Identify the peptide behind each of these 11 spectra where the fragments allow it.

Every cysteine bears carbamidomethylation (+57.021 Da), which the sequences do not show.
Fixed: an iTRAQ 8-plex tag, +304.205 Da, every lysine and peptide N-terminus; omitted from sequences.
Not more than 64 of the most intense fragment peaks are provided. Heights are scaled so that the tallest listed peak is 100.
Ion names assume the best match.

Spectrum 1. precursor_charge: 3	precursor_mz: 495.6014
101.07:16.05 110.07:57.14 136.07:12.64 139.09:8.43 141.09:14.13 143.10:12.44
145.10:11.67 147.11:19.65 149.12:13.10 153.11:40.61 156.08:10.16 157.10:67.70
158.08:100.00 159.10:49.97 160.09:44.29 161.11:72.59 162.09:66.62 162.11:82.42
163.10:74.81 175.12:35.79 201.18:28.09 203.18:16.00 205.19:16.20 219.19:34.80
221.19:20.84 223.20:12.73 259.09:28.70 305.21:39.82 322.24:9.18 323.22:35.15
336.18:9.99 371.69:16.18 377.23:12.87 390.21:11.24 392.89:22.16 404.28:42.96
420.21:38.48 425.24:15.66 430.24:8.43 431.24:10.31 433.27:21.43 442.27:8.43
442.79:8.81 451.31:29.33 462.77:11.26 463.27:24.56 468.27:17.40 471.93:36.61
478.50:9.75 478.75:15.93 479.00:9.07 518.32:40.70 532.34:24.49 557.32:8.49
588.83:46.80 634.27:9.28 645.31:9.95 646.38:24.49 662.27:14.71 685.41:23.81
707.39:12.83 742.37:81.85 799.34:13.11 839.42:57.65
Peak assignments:
| m/z | ion |
|---|---|
| 175.12 | y1 |
| 742.37 | y8 |
| 371.69 | y8++ |
| 839.42 | y9 |
| 420.21 | y9++ |
| 404.28 | b1 |
| 518.32 | b2 |
| 646.38 | b3 |
| 101.07 | Q immonium |
Candidate sequences:
1. VNQPGMAGGPPR (50%)
2. another sequence or form (50%)

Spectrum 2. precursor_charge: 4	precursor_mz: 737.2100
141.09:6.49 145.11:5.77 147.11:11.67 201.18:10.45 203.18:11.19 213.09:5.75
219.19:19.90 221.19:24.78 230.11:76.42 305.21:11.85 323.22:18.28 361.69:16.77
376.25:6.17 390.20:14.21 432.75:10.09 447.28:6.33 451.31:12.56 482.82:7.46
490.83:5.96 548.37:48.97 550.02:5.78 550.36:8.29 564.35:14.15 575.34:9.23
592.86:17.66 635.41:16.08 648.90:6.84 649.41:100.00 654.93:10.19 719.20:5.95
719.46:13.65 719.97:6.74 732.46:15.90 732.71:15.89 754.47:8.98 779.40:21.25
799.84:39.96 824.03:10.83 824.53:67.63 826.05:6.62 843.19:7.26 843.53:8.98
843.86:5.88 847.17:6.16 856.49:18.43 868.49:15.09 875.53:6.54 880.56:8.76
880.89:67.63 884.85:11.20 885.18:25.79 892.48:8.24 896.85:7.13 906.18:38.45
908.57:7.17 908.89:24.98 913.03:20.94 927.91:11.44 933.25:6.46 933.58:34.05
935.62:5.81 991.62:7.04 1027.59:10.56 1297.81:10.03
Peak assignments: none
Candidate sequences: no peptide assigned

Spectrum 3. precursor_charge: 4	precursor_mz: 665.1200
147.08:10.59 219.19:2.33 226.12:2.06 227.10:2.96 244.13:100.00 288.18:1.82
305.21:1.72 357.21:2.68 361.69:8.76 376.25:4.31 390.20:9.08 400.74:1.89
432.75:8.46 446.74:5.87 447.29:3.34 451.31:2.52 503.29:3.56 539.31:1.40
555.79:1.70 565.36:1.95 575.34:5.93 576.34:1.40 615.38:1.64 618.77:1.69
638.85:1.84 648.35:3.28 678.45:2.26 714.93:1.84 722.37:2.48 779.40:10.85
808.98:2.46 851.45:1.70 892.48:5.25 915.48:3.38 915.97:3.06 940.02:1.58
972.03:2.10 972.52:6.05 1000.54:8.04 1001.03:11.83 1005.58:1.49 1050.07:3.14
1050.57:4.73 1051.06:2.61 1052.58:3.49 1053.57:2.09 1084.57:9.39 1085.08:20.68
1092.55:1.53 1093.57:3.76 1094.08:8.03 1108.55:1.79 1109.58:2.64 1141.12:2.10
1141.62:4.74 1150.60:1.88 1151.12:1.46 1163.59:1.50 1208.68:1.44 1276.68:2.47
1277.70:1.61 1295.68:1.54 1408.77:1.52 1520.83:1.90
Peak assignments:
| m/z | ion |
|---|---|
| 147.08 | y1 |
| 244.13 | y2 |
| 357.21 | y3 |
| 376.25 | b1 |
| 447.29 | b2 |
| 575.34 | b3 |
| 1051.06 | b17++ |
| 1151.12 | b19++ |
| 226.12 | y2-H2O |
| 227.10 | y2-NH3 |
Candidate sequences:
1. AAQMGILAFMVHEQLGVSLLPQ (85%)
2. another sequence or form (15%)

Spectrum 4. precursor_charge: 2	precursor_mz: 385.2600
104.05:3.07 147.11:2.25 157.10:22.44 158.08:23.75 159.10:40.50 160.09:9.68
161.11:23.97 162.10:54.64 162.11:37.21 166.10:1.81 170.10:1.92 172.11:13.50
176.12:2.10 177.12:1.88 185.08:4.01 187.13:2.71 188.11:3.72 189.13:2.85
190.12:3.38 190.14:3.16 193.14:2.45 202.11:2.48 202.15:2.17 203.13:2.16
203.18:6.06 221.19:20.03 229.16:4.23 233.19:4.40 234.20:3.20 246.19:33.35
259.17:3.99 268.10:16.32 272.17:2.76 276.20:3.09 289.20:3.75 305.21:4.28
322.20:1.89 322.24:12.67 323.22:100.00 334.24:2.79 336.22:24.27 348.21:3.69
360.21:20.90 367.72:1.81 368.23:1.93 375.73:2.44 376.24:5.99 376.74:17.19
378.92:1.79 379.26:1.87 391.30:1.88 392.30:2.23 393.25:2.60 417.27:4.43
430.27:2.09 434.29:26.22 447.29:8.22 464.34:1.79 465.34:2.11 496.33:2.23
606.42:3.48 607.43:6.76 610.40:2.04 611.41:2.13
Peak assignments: none
Candidate sequences: unidentified

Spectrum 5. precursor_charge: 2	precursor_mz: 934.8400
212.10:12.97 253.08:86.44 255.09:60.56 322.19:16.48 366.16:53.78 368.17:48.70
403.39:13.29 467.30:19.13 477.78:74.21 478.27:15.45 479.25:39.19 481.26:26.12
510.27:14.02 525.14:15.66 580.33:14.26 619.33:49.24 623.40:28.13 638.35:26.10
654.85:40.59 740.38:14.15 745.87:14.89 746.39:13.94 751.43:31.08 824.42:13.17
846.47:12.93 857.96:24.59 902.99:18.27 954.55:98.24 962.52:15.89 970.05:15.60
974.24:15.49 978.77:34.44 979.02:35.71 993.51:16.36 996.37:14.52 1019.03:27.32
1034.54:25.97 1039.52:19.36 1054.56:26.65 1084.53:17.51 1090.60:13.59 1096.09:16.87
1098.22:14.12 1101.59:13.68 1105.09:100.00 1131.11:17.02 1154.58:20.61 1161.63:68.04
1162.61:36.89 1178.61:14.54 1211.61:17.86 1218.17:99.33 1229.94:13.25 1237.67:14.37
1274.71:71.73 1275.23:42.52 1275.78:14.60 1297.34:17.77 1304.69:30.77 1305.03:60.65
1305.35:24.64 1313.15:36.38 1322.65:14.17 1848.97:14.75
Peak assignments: none
Candidate sequences: not identified

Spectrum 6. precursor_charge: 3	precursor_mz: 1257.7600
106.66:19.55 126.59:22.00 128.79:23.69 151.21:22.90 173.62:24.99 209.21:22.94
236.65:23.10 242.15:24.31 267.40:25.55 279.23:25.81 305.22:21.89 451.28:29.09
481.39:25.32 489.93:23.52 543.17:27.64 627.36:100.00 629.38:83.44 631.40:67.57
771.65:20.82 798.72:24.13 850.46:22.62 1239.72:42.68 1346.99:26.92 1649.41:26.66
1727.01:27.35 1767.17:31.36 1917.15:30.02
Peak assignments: none
Candidate sequences: unknown

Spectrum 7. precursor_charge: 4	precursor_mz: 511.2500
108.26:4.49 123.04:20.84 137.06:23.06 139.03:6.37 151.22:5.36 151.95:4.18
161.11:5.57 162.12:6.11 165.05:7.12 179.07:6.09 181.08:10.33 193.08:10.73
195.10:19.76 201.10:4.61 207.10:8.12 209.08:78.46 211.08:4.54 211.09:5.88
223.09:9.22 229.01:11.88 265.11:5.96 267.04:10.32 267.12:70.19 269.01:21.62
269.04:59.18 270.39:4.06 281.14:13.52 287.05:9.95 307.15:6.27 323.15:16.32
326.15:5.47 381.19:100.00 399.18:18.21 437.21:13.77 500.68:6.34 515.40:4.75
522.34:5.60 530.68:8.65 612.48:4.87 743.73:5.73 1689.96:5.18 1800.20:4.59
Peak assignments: none
Candidate sequences: no confident match

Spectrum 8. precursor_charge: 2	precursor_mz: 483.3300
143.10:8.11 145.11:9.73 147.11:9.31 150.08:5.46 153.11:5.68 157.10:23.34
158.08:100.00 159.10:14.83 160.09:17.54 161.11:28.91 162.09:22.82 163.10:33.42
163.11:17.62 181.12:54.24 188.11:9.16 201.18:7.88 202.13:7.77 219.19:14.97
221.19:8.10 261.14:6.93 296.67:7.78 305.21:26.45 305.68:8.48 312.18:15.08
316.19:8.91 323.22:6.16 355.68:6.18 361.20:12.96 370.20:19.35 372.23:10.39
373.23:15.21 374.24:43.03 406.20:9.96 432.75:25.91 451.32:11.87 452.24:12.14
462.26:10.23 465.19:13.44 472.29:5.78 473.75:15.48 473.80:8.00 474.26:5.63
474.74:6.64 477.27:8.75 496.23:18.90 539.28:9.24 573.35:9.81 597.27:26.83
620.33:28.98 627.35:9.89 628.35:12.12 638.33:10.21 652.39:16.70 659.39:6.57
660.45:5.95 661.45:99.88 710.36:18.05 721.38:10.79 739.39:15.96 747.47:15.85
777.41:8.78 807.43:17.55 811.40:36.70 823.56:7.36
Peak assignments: none
Candidate sequences: unidentified

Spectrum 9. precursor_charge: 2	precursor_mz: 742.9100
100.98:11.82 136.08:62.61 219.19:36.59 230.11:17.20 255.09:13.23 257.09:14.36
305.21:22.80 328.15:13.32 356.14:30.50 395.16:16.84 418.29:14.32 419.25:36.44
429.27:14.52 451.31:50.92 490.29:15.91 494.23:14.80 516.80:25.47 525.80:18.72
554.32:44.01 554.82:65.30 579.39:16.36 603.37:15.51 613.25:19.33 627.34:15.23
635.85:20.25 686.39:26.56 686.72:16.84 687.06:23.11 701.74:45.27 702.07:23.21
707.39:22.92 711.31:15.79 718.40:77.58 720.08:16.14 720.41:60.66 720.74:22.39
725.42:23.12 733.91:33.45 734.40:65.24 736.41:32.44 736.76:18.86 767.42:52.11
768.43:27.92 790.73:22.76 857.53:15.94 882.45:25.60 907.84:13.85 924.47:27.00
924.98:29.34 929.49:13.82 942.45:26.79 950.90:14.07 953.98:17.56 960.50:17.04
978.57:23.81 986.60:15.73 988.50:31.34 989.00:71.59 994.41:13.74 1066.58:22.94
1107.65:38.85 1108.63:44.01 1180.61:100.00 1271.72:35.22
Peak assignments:
| m/z | ion |
|---|---|
| 767.42 | y6 |
| 882.45 | y7 |
| 1066.58 | y9 |
| 419.25 | b1 |
| 490.29 | b2 |
| 603.37 | b3 |
| 718.40 | b4 |
| 978.57 | b6 |
| 733.91 | precursor-H2O++ |
| 734.40 | precursor-NH3++ |
| 305.21 | cleaved tag |
Candidate sequences:
1. NALDFIFQGR (60%)
2. another sequence or form (40%)

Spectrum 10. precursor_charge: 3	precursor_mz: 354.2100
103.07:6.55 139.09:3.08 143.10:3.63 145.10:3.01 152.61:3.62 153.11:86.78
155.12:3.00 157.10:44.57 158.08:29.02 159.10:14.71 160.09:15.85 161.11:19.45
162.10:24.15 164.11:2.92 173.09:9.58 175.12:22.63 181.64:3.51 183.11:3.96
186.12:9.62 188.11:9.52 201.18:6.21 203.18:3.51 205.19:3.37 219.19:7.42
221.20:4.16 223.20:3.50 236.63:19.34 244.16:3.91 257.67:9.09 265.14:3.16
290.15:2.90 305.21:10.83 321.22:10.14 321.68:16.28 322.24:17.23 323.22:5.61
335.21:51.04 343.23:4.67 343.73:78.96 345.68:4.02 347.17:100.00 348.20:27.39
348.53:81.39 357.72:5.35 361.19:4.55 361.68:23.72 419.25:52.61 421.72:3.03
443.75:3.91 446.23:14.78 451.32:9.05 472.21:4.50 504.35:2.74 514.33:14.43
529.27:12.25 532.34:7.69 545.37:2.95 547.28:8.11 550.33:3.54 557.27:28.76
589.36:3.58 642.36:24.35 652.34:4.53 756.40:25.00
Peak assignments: none
Candidate sequences: not identified

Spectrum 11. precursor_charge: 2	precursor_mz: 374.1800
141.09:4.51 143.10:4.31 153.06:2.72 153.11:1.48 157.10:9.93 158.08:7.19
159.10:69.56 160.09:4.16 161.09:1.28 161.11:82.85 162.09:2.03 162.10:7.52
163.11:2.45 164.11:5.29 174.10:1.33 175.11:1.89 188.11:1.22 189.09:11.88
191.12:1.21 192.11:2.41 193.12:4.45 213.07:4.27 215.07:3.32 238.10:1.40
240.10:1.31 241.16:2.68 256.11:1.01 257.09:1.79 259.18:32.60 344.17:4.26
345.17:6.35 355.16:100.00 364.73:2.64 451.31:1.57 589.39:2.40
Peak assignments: none
Candidate sequences: unknown

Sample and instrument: Material from Phaeodactylum tricornutum was analysed. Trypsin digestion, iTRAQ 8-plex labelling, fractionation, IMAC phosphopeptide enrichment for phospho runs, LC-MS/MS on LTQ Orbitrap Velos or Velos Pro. Protein cleavage by trypsin. Source instrument: LTQ Orbitrap Velos.